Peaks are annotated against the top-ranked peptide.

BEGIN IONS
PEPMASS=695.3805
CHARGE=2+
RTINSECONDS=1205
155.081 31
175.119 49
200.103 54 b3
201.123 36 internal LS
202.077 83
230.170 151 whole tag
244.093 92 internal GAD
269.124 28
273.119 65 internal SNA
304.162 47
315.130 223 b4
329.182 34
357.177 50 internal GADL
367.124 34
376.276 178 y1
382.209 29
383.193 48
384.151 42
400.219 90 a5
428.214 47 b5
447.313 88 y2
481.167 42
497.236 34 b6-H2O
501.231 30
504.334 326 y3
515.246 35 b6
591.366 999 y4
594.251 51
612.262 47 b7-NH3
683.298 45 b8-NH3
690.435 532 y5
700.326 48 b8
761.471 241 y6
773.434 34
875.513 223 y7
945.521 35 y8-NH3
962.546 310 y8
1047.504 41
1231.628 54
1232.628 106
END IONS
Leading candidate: AGADLSNAVSGAK[+229.1629]
Confidence: firm
Formula: C55[13C]4H101N16[15N]O21
Calculated monoisotopic mass: 1388.7462 Da
Error: +0.1 ppm
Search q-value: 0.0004
Measured neutral mass: 1388.746 Da
Order not fixed by the main ion series: A1-A3

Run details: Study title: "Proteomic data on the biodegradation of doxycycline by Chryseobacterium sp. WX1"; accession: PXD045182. Sampled organism(s): Chryseobacterium sp. P567. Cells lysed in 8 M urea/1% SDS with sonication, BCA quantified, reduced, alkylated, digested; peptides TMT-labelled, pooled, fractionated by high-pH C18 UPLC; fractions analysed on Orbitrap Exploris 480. enzyme=trypsin. Spectra were acquired by HCD fragmentation; the instrument was Orbitrap Exploris 480.